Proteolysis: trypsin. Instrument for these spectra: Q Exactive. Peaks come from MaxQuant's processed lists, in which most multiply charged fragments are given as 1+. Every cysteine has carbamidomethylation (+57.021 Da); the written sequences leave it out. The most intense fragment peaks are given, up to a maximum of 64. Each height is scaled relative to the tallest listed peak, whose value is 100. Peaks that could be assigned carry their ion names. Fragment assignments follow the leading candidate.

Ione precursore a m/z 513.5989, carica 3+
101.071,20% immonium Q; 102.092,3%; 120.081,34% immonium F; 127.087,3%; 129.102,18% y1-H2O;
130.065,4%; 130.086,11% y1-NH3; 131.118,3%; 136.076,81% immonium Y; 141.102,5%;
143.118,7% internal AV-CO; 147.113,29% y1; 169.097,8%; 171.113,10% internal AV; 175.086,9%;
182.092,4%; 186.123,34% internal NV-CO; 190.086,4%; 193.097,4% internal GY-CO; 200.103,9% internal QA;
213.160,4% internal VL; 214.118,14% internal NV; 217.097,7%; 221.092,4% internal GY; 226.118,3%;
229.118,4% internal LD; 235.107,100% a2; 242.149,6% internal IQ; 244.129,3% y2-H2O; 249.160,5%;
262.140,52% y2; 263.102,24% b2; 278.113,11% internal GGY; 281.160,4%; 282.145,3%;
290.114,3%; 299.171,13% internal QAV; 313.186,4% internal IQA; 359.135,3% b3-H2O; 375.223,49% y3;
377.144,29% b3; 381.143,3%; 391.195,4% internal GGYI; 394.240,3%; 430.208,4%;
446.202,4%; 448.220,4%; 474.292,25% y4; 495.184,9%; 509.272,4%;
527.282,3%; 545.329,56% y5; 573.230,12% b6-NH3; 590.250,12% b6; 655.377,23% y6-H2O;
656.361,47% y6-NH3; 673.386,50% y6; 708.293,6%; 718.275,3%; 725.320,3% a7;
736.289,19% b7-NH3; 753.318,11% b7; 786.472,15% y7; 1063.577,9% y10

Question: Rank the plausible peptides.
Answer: {"DFNVGGYIQAVLDK": "99%"}

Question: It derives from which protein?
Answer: Phosphorylase, glycogen, muscle b isoform X1 (pygmb, A0AC58FYK6), residues 257 to 270.

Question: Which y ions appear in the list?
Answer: y1, y2, y3, y4, y5, y6, y7 and y10.

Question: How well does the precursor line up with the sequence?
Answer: Calc. m/z 513.5998, error -1.8 ppm.